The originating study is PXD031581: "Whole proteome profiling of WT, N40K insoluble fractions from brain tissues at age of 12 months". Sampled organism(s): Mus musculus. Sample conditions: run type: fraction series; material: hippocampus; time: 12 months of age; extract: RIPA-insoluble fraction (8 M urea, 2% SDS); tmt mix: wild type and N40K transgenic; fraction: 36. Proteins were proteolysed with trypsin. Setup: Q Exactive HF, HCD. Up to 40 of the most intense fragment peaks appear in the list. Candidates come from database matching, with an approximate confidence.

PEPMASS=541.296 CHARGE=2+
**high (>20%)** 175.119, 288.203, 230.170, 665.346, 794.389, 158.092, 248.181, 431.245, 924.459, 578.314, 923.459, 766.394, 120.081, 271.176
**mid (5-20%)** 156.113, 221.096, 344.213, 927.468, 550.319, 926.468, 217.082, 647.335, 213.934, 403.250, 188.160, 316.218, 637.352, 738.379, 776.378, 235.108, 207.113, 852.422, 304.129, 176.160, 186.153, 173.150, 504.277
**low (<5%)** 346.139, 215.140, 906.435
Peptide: [+229.1629]-NSFSEIR (99%)
PTMs: a TMT 6/10/11-plex tag on the N-terminus
Formula: C44[13C]4H77N12[15N]O15
Calculated monoisotopic mass: 1080.5767 Da
Share of listed intensity explained: 73%
Backbone bonds with an ion: 6 of 6
Source protein: Cyclin-dependent kinase-like 5 (Cdkl5, Q3UTQ8)
Location: 869-875
Taxon: Mus musculus
Precursor neutral mass: 1080.577 Da
Residues the ladder does not order: none
Peak assignments: imm F at 120.08, y1-NH3 at 158.09, y1 at 175.12, SF-CO internal at 207.11, SE internal at 217.08, cleaved tag at 230.17, SF internal at 235.11, y2-NH3 at 271.18, y2 at 288.20, a1 at 316.22, b1 at 344.21, a2 at 403.25, b2 at 431.25, y4 at 504.28, a3 at 550.32, b3 at 578.31, a4 at 637.35, b4-H2O at 647.34, b4 at 665.35, y6 at 738.38, a5 at 766.39, b5-H2O at 776.38, b5 at 794.39